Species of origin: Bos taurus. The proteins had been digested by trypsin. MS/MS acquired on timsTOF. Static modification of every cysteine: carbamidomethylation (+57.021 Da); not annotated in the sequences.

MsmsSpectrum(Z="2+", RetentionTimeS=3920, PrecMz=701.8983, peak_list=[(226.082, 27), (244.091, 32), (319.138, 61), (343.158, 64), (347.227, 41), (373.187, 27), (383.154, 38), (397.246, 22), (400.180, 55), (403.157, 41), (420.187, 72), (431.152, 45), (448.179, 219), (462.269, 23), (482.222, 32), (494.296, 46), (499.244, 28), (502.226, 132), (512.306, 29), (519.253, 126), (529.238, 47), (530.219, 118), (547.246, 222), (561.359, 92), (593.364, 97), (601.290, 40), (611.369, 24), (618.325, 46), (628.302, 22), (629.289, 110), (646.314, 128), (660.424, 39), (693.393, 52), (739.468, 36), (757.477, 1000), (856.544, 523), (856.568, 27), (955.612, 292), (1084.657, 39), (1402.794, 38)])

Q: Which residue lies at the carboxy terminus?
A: Lysine, K.

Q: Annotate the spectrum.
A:
- 347.227: y(3) +TVK
- 561.359: y(5) +TI
- 660.424: y(6) +V
- 757.477: y(7) +P
- 856.544: y(8) +V
- 955.612: y(9) +V
- 1084.657: y(10) +E
- 319.138: b(3) +FGN
- 448.179: b(4) +E
- 547.246: b(5) +V
- 646.314: b(6) +V
- 739.468: y(7)-H2O
- 431.152: b(4)-NH3
- 529.238: b(5)-H2O
- 530.219: b(5)-NH3
- 628.302: b(6)-H2O
- 629.289: b(6)-NH3
- 420.187: a(4)
- 519.253: a(5)
- 618.325: a(6)
- 226.082: int(NE-H2O)
- 244.091: int(NE)
- 343.158: int(NEV)
- 400.180: int(GNEV)
- 512.306: int(PVTIT)
- 611.369: int(PVTITV)

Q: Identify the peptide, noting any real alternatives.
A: FGNEVVPVTITVK, probability 99%

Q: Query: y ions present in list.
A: y3, y5, y6, y7, y8, y9 and y10.

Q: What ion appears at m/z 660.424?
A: The signal at m/z 660.424 is annotated y(6): the last 6 residues (VTITVK), charge 1+.

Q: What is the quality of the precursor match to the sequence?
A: Computed m/z 701.9007, giving -3.4 ppm error.

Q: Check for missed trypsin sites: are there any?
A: Zero missed sites.